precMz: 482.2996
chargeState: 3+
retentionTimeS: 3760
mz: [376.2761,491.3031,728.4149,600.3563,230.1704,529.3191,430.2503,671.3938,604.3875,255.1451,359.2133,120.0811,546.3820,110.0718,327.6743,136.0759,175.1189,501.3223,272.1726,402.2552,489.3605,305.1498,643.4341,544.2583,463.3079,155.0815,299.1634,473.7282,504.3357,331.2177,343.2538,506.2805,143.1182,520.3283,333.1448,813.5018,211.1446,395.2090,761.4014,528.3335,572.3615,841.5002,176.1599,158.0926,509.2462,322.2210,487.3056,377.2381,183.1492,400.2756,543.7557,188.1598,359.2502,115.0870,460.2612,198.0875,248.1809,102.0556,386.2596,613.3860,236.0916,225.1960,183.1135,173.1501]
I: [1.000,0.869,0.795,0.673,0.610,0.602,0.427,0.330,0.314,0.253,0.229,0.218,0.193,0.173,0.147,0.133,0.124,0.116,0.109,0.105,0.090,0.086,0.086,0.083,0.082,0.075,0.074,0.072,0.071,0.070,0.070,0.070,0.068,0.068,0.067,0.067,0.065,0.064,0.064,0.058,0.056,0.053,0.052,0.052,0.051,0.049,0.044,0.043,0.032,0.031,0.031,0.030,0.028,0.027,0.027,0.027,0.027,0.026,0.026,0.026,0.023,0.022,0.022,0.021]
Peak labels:
m/z 102.0556: immonium E
m/z 230.1704: tag ion
m/z 331.2177: a1
m/z 359.2133: b1
m/z 359.2502: y1-17
m/z 376.2761: y1
m/z 402.2552: a2
m/z 430.2503: b2
m/z 491.3031: y2
m/z 501.3223: a3
m/z 529.3191: b3
m/z 572.3615: a4
m/z 600.3563: b4
m/z 604.3875: y3
m/z 671.3938: b5
m/z 728.4149: b6
m/z 813.5018: a7
m/z 841.5002: b7
Possible peptides:
  (tmt)-EAVAAGLLDK(tmt), firm, 99%
Calculated monoisotopic mass: 1443.8703 Da | Matched intensity: 66% | Bond coverage: 9 of 9 | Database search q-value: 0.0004 | Source protein: Microtubule-actin cross-linking factor 1, isoforms 1/2/3/4 (Macf1, Q9QXZ0) | Species: Mus musculus | Order not fixed by the main ion series: none

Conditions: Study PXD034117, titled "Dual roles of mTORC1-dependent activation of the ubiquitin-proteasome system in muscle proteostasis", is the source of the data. The sample under study is from Mus musculus. Proteins were digested with trypsin. Mass spectrometer used: Q Exactive HF.